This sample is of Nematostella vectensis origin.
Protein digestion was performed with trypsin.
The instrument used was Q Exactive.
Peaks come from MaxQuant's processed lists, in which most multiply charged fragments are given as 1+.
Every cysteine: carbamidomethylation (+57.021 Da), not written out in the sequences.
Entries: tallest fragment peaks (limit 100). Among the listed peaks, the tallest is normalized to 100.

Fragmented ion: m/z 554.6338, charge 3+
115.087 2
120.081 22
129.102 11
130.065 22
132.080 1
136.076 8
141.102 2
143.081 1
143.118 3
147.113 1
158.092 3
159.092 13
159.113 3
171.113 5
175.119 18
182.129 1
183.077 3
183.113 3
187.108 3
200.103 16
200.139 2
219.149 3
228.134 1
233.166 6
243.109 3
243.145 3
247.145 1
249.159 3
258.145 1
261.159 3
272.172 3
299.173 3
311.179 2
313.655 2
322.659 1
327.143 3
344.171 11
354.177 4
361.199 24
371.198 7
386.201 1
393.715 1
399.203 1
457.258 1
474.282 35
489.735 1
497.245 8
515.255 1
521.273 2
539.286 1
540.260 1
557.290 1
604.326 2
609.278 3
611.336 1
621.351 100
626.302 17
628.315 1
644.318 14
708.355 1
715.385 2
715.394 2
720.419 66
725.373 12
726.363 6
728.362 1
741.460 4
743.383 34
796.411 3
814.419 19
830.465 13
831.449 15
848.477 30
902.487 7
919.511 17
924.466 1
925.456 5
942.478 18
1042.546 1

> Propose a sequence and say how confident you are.
KNQWSVAQVFIWR
Confidence: almost certain
Close rivals: none close

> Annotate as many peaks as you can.
621.351: y4, 720.419: y5, 474.282: y3, 743.383: b6, 848.477: y6, 361.199: y2, 120.081: Imm-F, 814.419: b7, 175.119: y1, 942.478: b8, 626.302: b5-H2O, 919.511: y7, 200.103: int AQ, 831.449: y6-NH3, 644.318: b5, 159.092: Imm-W, 725.373: b6-H2O, 344.171: y2-NH3, 902.487: y7-NH3, 726.363: b6-NH3, 233.166: int FI-CO, 925.456: b8-NH3, 171.113: int VA, 354.177: b3-NH3, 243.109: int NQ, 219.149: int VF-CO, 299.173: int VAQ, 261.159: int FI, 143.118: int VA-CO, 187.108: int SV, 158.092: y1-NH3, 243.145: b2, 159.113: int SV-CO, 796.411: b7-H2O, 521.273: b9++, 715.385: a6, 311.179: y4++, 200.139: int QV-CO, 313.655: b5-H2O++, 604.326: y4-NH3, 247.145: int VF, 258.145: int SVA, 399.203: b7-NH3++, 924.466: b8-H2O, 540.260: b4-NH3, 322.659: b5++, 457.258: y3-NH3, 386.201: int SVAQ, 228.134: int QV

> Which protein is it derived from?
Methyltransferase type 11 domain-containing protein (NEMVEDRAFT_v1g178601, A7RJ18), residues 269 to 281.

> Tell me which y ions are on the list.
y1, y2, y3, y4, y5, y6 and y7.